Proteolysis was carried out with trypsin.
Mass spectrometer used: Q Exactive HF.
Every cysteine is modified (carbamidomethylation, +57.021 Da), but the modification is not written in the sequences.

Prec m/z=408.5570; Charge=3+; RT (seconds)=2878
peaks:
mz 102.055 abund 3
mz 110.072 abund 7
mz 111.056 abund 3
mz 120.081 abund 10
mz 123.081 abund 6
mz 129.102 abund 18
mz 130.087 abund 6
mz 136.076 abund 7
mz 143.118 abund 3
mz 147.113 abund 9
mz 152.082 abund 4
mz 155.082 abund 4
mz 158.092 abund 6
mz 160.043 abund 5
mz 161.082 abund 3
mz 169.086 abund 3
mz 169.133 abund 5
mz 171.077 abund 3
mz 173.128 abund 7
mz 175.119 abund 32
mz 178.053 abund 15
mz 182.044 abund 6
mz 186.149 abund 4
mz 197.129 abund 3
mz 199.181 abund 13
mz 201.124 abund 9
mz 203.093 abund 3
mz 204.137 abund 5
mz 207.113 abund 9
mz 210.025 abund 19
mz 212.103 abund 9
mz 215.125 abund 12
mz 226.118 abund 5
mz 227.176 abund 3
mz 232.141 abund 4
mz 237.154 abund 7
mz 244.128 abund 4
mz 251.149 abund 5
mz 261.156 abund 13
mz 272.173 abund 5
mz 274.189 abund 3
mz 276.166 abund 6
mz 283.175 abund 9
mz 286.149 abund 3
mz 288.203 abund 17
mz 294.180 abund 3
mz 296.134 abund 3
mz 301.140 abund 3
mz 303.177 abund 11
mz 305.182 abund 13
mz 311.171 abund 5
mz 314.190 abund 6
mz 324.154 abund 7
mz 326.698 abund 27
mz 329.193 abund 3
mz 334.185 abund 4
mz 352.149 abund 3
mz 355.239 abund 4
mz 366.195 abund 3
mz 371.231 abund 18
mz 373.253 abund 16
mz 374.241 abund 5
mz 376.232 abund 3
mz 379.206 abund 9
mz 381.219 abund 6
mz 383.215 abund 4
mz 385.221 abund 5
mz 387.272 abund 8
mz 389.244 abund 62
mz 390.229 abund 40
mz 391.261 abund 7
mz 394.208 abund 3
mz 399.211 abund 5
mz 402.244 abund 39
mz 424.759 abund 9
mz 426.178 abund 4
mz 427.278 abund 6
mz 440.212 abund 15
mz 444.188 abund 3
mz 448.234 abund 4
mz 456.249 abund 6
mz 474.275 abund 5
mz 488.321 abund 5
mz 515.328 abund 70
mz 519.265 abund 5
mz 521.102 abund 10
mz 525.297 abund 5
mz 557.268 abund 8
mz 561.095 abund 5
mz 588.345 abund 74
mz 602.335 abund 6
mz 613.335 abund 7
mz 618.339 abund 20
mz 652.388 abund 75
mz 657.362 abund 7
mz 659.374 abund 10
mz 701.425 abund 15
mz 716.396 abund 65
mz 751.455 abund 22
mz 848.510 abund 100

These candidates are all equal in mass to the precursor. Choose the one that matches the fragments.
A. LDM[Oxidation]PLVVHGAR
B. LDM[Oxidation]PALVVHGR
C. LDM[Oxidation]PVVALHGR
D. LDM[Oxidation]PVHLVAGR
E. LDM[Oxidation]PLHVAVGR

The answer is D, LDM[Oxidation]PVHLVAGR. Match counts for b and y ions: 6 for A, 6 for B, 8 for C, 11 for D and 7 for E.

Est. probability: 99%
Ion assignments: 110.072 (H immonium), 158.092 (y1-NH3), 175.119 (y1), 201.124 (a2), 232.141 (y2), 286.149 (y3-NH3), 303.177 (y3), 326.698 (y6++), 334.185 (int(PVH)), 376.232 (y7++), 385.221 (y4-NH3), 402.244 (y4), 424.759 (y8++), 515.328 (y5), 652.388 (y6), 751.455 (y7), 848.510 (y8)